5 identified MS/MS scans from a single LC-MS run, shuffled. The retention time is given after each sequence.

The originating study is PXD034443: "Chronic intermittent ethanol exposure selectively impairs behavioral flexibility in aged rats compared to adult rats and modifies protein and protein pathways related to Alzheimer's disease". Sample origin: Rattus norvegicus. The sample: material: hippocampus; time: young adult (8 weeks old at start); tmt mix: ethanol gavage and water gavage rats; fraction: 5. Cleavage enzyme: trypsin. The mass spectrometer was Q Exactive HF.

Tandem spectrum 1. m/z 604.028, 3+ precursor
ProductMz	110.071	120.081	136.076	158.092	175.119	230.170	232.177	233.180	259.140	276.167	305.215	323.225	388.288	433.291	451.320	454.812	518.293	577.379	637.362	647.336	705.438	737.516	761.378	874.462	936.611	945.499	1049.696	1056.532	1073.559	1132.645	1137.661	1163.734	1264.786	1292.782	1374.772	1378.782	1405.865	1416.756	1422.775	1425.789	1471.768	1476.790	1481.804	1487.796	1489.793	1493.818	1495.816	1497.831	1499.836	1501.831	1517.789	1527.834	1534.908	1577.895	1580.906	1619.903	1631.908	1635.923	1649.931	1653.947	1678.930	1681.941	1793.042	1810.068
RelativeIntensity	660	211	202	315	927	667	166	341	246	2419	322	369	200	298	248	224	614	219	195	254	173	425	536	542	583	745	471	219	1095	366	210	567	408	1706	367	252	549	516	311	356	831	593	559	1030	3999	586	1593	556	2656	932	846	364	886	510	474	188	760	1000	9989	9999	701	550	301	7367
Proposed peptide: [TMTpro]-K[TMTpro]QALNEIETR
Est. probability: 99%
Peak identities: 175.119 y1; 276.167 y2; 518.293 y4; 647.336 y5; 761.378 y6; 874.462 y7; 945.499 y8; 1073.559 y9; 737.516 b1; 433.291 b2 2+; 936.611 b3; 1049.696 b4; 1163.734 b5; 1292.782 b6; 1405.865 b7; 1534.908 b8; 158.092 y1-NH3; 259.140 y2-NH3; 1056.532 y9-NH3; 1264.786 a6; 1810.068 parent; 305.215 intact tag
tR = 51.8 min

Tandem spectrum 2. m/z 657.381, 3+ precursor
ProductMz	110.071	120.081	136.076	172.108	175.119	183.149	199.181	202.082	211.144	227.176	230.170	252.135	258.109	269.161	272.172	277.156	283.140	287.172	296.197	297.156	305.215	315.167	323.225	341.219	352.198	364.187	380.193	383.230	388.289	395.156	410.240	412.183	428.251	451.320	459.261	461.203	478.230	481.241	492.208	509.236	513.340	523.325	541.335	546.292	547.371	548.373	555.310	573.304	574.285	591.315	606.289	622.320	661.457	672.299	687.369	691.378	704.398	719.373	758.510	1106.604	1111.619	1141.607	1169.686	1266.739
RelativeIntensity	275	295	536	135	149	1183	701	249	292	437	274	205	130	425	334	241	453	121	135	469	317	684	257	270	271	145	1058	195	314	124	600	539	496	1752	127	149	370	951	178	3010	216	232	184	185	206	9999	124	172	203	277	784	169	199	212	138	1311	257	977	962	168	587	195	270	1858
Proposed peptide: LINSLYPPGQEPIPK[TMTpro]
Est. probability: 99%
Peak identities: 451.320 y1; 548.373 y2; 661.457 y3; 758.510 y4; 1169.686 y8; 1266.739 y9; 227.176 b2; 341.219 b3; 428.251 b4; 541.335 b5; 704.398 b6; 410.240 b4-H2O; 523.325 b5-H2O; 687.369 b6-NH3; 199.181 a2; 513.340 a5; 183.149 PI-CO internal; 202.082 NS internal; 211.144 PI internal; 252.135 PPG internal; 258.109 QE internal; 277.156 LY internal; 283.140 PGQ internal; 297.156 INS-H2O internal; 315.167 INS internal; 364.187 SLY internal; 380.193 PPGQ internal; 412.183 PGQE internal; 478.230 NSLY internal; 509.236 PPGQE internal; 606.289 PPGQEP internal; 622.320 PGQEPI internal; 136.076 immonium Y; 305.215 intact tag
tR = 81.4 min

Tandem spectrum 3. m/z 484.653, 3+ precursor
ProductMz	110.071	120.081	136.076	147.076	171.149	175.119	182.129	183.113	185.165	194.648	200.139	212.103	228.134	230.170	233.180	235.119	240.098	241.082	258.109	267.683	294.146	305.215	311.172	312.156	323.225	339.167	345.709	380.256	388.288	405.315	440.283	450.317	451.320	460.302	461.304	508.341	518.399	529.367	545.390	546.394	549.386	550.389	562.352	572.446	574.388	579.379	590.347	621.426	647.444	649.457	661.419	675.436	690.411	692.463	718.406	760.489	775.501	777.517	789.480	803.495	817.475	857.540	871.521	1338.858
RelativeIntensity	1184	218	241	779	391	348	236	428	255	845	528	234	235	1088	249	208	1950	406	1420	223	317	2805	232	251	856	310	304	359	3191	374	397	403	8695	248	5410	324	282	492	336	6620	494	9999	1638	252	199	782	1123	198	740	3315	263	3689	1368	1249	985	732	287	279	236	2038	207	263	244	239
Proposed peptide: LK[TMTpro]EQVVK[TMTpro]
Est. probability: 99%
Peak identities: 451.320 y1; 550.389 y2; 649.457 y3; 777.517 y4; 1338.858 y6; 546.394 b2; 675.436 b3; 803.495 b4; 760.489 y4-NH3; 661.419 y6-NH3 2+; 529.367 b2-NH3; 518.399 a2; 647.444 a3; 775.501 a4; 200.139 QV-CO internal; 228.134 QV internal; 240.098 EQ-H2O internal; 258.109 EQ internal; 562.352 K[TMTpro]E internal; 690.411 K[TMTpro]EQ internal; 789.480 K[TMTpro]EQV internal; 305.215 intact tag
tR = 38.9 min

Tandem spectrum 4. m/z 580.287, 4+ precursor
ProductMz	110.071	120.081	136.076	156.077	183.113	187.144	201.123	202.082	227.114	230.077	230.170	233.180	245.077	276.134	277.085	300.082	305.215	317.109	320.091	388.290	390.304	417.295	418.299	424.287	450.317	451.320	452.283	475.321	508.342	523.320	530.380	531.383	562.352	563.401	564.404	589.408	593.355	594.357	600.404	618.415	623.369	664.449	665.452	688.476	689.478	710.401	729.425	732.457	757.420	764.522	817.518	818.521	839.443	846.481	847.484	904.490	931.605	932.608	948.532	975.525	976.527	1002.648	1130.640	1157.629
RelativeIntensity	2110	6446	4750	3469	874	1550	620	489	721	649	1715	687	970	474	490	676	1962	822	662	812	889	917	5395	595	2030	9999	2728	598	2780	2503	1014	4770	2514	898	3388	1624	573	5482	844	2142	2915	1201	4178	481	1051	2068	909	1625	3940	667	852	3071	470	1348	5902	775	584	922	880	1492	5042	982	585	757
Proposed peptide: [TMTpro]-FAAYFQQGDM[Oxidation]ESN[Deamidated]GK[TMTpro]
Est. probability: 99%
Peak identities: 451.320 y1; 508.342 y2; 623.369 y3; 710.401 y4; 839.443 y5; 452.283 b1; 523.320 b2; 594.357 b3; 757.420 b4; 904.490 b5; 424.287 a1; 729.425 a4; 320.091 GDM[Oxidation] internal; 120.081 immonium F; 136.076 immonium Y; 305.215 intact tag
tR = 83.2 min

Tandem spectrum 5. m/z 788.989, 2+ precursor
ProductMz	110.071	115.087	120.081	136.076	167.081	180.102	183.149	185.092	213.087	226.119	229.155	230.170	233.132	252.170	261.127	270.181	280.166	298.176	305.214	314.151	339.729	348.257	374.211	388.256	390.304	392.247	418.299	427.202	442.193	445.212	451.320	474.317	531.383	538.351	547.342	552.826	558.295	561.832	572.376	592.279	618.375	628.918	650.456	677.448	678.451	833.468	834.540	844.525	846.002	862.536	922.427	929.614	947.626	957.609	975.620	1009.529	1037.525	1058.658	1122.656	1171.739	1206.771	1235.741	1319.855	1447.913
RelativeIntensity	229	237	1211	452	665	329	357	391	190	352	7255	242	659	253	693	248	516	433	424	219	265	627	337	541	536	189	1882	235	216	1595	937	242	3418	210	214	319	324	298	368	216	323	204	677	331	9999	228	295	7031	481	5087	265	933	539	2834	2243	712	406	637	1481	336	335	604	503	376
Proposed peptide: [TMTpro]-IIFPSIM[Oxidation]LLPL
Est. probability: 99%
Peak identities: 229.155 y2; 418.299 b1; 531.383 b2; 678.451 b3; 862.536 b5; 975.620 b6; 1122.656 b7; 1235.741 b8; 844.525 b5-H2O; 957.609 b6-H2O; 1058.658 b7-CH4SO; 1171.739 b8-CH4SO; 390.304 a1; 650.456 a3; 834.540 a5; 947.626 a6; 167.081 PS-H2O internal; 185.092 PS internal; 233.132 IM[Oxidation]-CO internal; 261.127 IM[Oxidation] internal; 280.166 PSI-H2O internal; 298.176 PSI internal; 374.211 IM[Oxidation]L internal; 445.212 PSIM[Oxidation] internal; 558.295 PSIM[Oxidation]L internal; 120.081 immonium F; 305.214 intact tag
tR = 109.8 min